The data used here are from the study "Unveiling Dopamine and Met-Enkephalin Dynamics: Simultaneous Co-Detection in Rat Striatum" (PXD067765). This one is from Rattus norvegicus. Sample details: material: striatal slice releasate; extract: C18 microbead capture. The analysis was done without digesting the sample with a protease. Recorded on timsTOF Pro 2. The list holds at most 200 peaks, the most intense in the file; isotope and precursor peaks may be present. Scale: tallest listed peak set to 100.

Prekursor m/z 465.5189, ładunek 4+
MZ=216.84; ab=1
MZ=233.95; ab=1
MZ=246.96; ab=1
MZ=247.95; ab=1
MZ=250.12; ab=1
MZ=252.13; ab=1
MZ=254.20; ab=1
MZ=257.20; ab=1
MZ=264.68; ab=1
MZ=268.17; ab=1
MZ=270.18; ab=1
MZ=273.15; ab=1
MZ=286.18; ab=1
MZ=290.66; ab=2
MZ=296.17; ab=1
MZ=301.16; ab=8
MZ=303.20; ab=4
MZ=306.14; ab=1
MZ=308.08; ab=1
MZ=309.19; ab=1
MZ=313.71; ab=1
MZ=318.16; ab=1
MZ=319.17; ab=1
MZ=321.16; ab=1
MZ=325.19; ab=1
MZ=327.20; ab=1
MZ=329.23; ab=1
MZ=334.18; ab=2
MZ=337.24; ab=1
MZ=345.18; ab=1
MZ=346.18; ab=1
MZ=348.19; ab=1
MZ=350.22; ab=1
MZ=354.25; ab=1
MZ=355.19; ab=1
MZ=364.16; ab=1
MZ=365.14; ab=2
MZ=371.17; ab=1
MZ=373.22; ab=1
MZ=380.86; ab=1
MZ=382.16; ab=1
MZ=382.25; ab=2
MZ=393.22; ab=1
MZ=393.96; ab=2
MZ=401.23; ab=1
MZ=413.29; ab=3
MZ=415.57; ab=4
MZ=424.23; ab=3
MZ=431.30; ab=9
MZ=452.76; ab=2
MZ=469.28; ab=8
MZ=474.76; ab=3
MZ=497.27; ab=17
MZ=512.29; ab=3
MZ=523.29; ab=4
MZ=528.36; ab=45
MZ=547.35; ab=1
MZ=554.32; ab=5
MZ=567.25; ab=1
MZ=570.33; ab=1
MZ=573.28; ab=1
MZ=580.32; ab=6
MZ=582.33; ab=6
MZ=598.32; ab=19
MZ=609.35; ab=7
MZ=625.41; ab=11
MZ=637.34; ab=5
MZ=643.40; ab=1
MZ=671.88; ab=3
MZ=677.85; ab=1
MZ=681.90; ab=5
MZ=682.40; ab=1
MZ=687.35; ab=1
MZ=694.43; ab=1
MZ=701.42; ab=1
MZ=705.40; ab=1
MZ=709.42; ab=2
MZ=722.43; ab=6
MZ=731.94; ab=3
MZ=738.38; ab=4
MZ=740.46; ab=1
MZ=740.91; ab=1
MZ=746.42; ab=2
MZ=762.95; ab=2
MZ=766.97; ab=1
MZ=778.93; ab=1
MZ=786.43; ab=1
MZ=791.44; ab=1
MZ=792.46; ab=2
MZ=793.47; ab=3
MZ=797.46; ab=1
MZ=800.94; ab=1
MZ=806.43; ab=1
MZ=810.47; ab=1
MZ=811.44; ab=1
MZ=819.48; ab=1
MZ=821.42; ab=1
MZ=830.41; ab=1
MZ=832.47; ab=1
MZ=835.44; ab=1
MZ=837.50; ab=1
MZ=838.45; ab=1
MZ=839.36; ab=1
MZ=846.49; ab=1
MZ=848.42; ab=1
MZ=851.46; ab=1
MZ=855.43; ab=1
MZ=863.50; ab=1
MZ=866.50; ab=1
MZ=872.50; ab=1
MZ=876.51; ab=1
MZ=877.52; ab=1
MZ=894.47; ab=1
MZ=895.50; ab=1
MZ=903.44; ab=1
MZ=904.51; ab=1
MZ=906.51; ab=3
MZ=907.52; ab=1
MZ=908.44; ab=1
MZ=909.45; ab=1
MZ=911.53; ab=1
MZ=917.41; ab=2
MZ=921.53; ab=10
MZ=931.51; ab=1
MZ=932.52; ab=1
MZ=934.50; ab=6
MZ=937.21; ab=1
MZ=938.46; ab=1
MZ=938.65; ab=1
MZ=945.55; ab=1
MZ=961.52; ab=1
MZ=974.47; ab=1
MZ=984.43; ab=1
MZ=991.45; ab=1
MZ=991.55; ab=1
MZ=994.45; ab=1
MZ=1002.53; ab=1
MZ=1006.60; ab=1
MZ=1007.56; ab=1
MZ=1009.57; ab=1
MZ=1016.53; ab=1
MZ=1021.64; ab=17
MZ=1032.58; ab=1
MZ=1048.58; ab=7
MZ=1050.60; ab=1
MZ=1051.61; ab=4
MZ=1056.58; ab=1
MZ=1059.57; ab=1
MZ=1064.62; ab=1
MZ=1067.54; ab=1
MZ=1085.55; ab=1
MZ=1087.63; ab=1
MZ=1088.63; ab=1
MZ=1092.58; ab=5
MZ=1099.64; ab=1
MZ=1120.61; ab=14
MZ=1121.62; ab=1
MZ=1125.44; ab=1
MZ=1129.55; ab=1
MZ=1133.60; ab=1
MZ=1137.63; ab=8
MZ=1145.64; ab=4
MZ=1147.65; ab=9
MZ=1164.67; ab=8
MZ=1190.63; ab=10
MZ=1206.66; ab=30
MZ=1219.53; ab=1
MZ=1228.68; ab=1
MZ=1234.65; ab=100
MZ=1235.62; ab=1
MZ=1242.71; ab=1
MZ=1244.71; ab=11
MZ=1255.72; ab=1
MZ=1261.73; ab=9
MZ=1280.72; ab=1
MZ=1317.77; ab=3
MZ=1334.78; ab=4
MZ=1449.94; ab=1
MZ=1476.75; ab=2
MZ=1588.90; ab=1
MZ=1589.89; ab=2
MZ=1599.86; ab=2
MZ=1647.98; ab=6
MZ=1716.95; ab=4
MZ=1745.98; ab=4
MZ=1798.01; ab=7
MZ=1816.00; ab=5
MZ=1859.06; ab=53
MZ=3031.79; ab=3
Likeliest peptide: SGRPVTPPRTANPPKKR (0.99)
Modified residues: none | Chemical formula: C80H139N29O22 | Theoretical neutral mass: 1858.0649 Da | Backbone bonds with an ion: 11 of 16 | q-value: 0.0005 | Order not fixed by the main ion series: S1-R3, P4-V5, P8-R9, K16-R17
What each peak is: 264.68 [y4 2+], 286.18 [y2-NH3], 290.66 [b6-H2O 2+], 301.16 [b3], 348.19 [b7 2+], 354.25 [PKK internal], 413.29 [y3-H2O], 431.30 [y3], 469.28 [a5], 474.76 [b9 2+], 497.27 [b5], 523.29 [PPRTA internal], 528.36 [y4], 570.33 [a6], 580.32 [b6-H2O], 598.32 [b6], 625.41 [y5], 637.34 [PPRTAN internal], 681.90 [y12 2+], 682.40 [y12 2+ M+1], 722.43 [y6-NH3], 778.93 [b15 2+], 793.47 [y7-NH3], 810.47 [y7], 877.52 [y16-H2O 2+], 911.53 [y8], 931.51 [b9-NH3], 932.52 [b9-NH3 M+1], 1050.60 [y9-NH3], 1120.61 [b11], 1121.62 [b11 M+1], 1147.65 [y10-NH3], 1164.67 [y10], 1206.66 [a12], 1234.65 [b12], 1244.71 [y11-NH3], 1261.73 [y11], 1859.06 [precursor]